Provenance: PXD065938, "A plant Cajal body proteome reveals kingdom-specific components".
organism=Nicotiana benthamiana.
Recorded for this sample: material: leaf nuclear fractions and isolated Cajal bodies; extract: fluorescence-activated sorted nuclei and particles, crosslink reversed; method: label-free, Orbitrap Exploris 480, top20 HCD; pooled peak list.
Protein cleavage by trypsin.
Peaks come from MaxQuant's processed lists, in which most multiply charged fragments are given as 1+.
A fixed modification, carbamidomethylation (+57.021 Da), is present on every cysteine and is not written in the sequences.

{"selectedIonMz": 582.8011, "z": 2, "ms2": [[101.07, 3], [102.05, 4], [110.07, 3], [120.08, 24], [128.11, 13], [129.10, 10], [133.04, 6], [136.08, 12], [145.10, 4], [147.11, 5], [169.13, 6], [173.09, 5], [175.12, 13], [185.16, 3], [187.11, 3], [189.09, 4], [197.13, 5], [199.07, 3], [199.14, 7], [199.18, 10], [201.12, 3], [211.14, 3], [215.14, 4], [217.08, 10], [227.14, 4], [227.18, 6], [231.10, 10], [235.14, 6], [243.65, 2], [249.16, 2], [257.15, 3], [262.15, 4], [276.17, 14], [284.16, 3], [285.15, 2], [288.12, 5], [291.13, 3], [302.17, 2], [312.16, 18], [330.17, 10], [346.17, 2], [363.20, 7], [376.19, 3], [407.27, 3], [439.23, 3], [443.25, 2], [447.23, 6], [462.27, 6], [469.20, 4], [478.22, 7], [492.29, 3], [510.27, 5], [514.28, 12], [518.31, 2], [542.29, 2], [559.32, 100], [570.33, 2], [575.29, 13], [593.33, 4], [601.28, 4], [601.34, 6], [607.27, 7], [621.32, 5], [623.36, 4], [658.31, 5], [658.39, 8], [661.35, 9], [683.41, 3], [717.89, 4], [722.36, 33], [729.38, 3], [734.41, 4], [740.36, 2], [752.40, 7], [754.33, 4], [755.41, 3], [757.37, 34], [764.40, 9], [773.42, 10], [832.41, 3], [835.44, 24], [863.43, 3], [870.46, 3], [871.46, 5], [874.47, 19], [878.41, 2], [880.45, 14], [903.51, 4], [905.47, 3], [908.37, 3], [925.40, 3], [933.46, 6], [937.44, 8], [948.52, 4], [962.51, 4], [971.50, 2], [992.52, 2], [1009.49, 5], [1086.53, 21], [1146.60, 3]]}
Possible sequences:
* DTILFQASNR | 99%
Error: -5.0 ppm
Backbone bonds with an ion: 7 of 9
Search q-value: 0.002
Precursor neutral mass: 1163.588 Da
Residues whose order the peaks leave open: D1-T2, S8-N9
Marked peaks: {"y1": 175.12, "y3": 376.19, "y4": 447.23, "y5": 575.29, "y6": 722.36, "y7": 835.44, "y8": 948.52, "b2": 217.08, "b3": 330.17, "b4": 443.25, "b2-H2O": 199.07, "b3-H2O": 312.16, "a2": 189.09, "a3": 302.17, "immonium Q": 101.07, "immonium F": 120.08}